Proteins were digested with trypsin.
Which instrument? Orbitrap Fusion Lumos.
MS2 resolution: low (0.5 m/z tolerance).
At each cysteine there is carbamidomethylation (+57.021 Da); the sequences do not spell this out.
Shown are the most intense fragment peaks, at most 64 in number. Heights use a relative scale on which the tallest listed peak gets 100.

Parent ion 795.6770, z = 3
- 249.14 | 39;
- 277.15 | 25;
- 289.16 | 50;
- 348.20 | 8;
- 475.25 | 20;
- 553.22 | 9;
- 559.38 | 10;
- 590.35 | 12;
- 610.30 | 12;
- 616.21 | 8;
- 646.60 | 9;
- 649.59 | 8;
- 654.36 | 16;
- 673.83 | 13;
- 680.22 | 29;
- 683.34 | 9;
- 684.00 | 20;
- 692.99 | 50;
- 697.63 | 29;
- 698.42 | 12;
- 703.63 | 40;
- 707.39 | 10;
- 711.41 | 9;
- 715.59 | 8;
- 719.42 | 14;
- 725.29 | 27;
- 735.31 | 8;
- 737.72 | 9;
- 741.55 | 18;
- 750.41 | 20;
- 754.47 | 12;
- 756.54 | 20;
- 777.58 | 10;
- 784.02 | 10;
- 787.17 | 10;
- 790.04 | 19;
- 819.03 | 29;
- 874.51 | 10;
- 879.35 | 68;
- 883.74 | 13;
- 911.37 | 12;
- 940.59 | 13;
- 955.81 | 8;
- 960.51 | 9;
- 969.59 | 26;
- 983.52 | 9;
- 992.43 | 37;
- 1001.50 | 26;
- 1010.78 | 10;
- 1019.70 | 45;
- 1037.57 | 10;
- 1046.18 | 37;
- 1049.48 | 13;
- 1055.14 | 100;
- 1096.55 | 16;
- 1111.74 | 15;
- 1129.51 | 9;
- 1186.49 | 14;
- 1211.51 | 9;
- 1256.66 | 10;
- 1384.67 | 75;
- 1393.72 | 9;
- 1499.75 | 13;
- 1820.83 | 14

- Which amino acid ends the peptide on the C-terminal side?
  It is arginine (R).

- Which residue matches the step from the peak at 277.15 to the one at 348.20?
  Here the gap is 71.05, a match for alanine (A) with its residue mass of 71.04.

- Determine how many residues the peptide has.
  The peptide is 21 residues long.

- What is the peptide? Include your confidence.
  YLATGNEHDPTGHICEDADNR [almost certain, 99%]

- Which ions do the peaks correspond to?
  1055.14 [y19++], 1384.67 [y12+], 879.35 [y7+], 692.99 [y12++], 289.16 [y2+], 1019.70 [y18++], 703.63 [y19+++], 249.14 [a2+], 1046.18 [y19-H2O++], 992.43 [y8+], 680.22 [y18+++], 819.03 [y14++], 1001.50 [b9+], 277.15 [b2+], 684.00 [y12-H2O++], 475.25 [y4+], 750.41 [y13++], 790.04 [parent-H2O+++], 741.55 [y20+++ or y13-H2O++], 1111.74 [y20++], 1186.49 [y10+], 719.42 [y6+], 1499.75 [y13+], 940.59 [y16++], 883.74 [y15++], 590.35 [y5+], 874.51 [y15-H2O++], 1256.66 [b12+], 737.72 [b20+++], 646.60 [y17+++], 1393.72 [b13+], 1129.51 [y9+], 955.81 [b17++], 348.20 [b3+]

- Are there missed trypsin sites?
  None were missed.